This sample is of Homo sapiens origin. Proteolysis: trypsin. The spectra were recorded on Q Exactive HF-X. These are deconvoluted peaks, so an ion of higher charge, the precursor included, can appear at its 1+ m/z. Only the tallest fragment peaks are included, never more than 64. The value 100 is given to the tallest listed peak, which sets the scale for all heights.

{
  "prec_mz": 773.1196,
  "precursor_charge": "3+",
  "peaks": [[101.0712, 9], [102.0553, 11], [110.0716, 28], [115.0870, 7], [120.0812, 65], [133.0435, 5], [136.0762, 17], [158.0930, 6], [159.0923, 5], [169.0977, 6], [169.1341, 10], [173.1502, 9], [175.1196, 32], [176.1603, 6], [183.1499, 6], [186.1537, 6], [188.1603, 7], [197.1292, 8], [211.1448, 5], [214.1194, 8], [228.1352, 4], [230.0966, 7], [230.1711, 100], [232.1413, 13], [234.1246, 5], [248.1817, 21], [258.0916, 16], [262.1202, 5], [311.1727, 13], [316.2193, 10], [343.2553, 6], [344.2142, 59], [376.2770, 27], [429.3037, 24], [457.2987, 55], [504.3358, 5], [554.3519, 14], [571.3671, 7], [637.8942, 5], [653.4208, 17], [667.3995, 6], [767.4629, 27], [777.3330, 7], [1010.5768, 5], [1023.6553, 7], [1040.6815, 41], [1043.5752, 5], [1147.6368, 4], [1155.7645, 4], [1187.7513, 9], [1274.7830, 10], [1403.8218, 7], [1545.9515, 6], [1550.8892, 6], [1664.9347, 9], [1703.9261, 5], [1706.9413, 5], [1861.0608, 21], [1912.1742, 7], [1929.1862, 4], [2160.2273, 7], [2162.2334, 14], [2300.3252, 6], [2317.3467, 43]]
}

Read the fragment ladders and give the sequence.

The precursor has m/z 773.1196 and charge 3+, which gives a neutral mass of 2316.337 Da.

Reading the y ions from the C-terminus, with water plus a proton (19.018) as the start:
y1 175.1196: +156.1018 = R
y 1040.6815: +865.5619 = residues left unassigned
y 1187.7513: +147.0698 = F
y 1274.7830: +87.0317 = S
y 1403.8218: +129.0388 = E
y 1550.8892: +147.0674 = F
y 1664.9347: +114.0455 = N
y 1861.0608: +196.1261 = a gap that fits P + V (order open)
Mass difference, last y ion to MH+: 456.28 = a gap that fits A + R, or L/I + N, or Q + V, after taking off the terminal +229.16 (order open)

b fragments, read from the N-terminus, starting with one proton (1.007):
b1 344.2142: +343.2069 = N with the terminal +229.16
b2 457.2987: +113.0845 = L/I
b3 554.3519: +97.0532 = P
b4 653.4208: +99.0689 = V
b5 767.4629: +114.0421 = N
b7 1043.5752: +276.1123 = a gap that fits E + F (order open)

Putting the steps together: (+229.16)-NLPVNFESF[865.5619 Da]R. This is not a full sequence. L = Leu or Ile.

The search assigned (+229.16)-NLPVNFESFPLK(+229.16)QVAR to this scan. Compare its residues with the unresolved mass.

PLK(+229.16)QVA weighs 865.559, for the gap of 865.5619.
The peptide's calculated mass is 2316.336 Da.

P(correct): 0.99
Matched peaks: 101.0712 Q immonium; 102.0553 E immonium; 120.0812 F immonium; 158.0930 y1-17; 169.1341 internal PV-28; 175.1196 y1; 183.1499 internal LP-28; 197.1292 internal PV; 211.1448 internal LP; 214.1194 internal VN; 228.1352 internal QV; 230.1711 intact tag; 234.1246 internal NF-28; 262.1202 internal NF; 311.1727 internal PVN; 316.2193 a1; 344.2142 b1; 429.3037 a2; 457.2987 b2; 554.3519 b3; 637.8942 y9(2+); 653.4208 b4; 767.4629 b5; 1023.6553 y7-17; 1040.6815 y7; 1043.5752 b7; 1187.7513 y8; 1274.7830 y9; 1403.8218 y10; 1550.8892 y11; 1664.9347 y12; 1861.0608 y14; 2317.3467 parent